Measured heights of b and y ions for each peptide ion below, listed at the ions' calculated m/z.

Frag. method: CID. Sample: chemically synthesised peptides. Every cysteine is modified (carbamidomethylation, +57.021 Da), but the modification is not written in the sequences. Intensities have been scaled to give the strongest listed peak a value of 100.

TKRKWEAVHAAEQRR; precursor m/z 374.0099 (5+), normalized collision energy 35
129.422 1 = b_3³⁺
175.119 5 = y_1
230.150 52 = b_2
244.137 2 = y_6³⁺
257.677 3 = b_4²⁺
277.161 1 = b_6³⁺
289.823 16 = y_7³⁺
294.664 2 = y_4²⁺
322.846 1 = y_8³⁺
330.183 13 = y_5²⁺
331.220 2 = y_2
346.525 4 = y_9³⁺
350.716 5 = b_5²⁺
365.701 100 = y_6²⁺
379.549 7 = b_9³⁺
403.228 10 = b_10³⁺
415.238 3 = b_6²⁺
426.907 11 = b_11³⁺
434.231 12 = y_7²⁺
450.756 5 = b_7²⁺
451.565 2 = y_11³⁺
469.921 41 = b_12³⁺
483.765 2 = y_8²⁺
500.290 24 = b_8²⁺
514.346 1 = b_4
519.284 3 = y_9²⁺
568.820 13 = b_9²⁺
583.805 2 = y_10²⁺
604.338 3 = b_10²⁺
639.857 3 = b_11²⁺

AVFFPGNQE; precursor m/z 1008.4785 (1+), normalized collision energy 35
544.236 100 = y_5
619.324 1 = b_6
691.305 36 = y_6
733.367 6 = b_7
838.373 13 = y_7
861.425 14 = b_8

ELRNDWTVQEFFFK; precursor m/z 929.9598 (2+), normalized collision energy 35
294.181 11 = y_2
399.235 3 = b_3
441.250 14 = y_3
458.220 1 = b_7²⁺
507.754 1 = b_8²⁺
513.278 4 = b_4
571.783 3 = b_9²⁺
588.318 30 = y_4
628.305 54 = b_5
636.304 11 = b_10²⁺
709.839 3 = b_11²⁺
717.361 16 = y_5
783.373 4 = b_12²⁺
808.896 5 = y_12²⁺
814.384 13 = b_6
845.419 20 = y_6
856.907 5 = b_13²⁺
865.438 100 = y_13²⁺
915.432 9 = b_7
944.488 8 = y_7
1014.500 33 = b_8
1045.535 12 = y_8
1142.559 23 = b_9
1231.615 51 = y_9
1271.601 39 = b_10
1346.642 3 = y_10
1418.670 24 = b_11
1460.684 4 = y_11
1565.738 24 = b_12
1712.807 11 = b_13

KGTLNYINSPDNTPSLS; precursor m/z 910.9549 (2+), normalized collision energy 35
400.255 2 = b_4
403.219 42 = y_4
504.266 7 = y_5
514.298 3 = b_5
618.309 2 = y_6
659.325 2 = b_12²⁺
677.362 11 = b_6
709.849 18 = b_13²⁺
758.376 4 = b_14²⁺
790.446 32 = b_7
801.892 13 = b_15²⁺
830.389 36 = y_8
858.434 32 = b_16²⁺
904.489 2 = b_8
917.421 2 = y_9
991.521 38 = b_9
1031.464 21 = y_10
1088.573 2 = b_10
1144.548 9 = y_11
1203.600 10 = b_11
1307.611 4 = y_12
1317.643 16 = b_12
1418.691 100 = b_13
1421.654 3 = y_13

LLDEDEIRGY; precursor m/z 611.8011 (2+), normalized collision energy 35
182.081 3 = y_1
227.175 18 = b_2
239.103 10 = y_2
342.202 11 = b_3
395.204 38 = y_3
471.245 10 = b_4
492.753 11 = b_8²⁺
498.717 5 = y_8²⁺
508.288 22 = y_4
521.264 14 = b_9²⁺
555.259 7 = y_9²⁺
586.272 11 = b_5
637.330 14 = y_5
715.314 9 = b_6
752.357 24 = y_6
828.399 11 = b_7
881.400 17 = y_7
984.500 19 = b_8
996.427 100 = y_8
1041.521 8 = b_9
1109.511 4 = y_9

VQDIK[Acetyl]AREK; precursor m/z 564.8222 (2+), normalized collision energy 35
228.134 21 = b_2
276.155 3 = y_2
337.203 2 = y_5²⁺
343.161 35 = b_3
393.745 13 = y_6²⁺
427.248 2 = b_7²⁺
432.257 14 = y_3
451.259 30 = y_7²⁺
456.245 6 = b_4
491.769 3 = b_8²⁺
503.294 29 = y_4
515.288 32 = y_8²⁺
626.351 6 = b_5
673.399 46 = y_5
697.388 2 = b_6
786.483 43 = y_6
853.489 10 = b_7
901.510 100 = y_7
982.532 19 = b_8

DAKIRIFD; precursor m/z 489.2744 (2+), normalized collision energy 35
187.071 2 = b_2
281.113 4 = y_2
315.166 2 = b_3
349.221 2 = b_6²⁺
396.242 41 = y_6²⁺
422.756 15 = b_7²⁺
428.250 7 = b_4
431.761 100 = y_7²⁺
550.298 18 = y_4
584.352 3 = b_5
663.382 41 = y_5
697.436 5 = b_6
791.477 5 = y_6
844.504 1 = b_7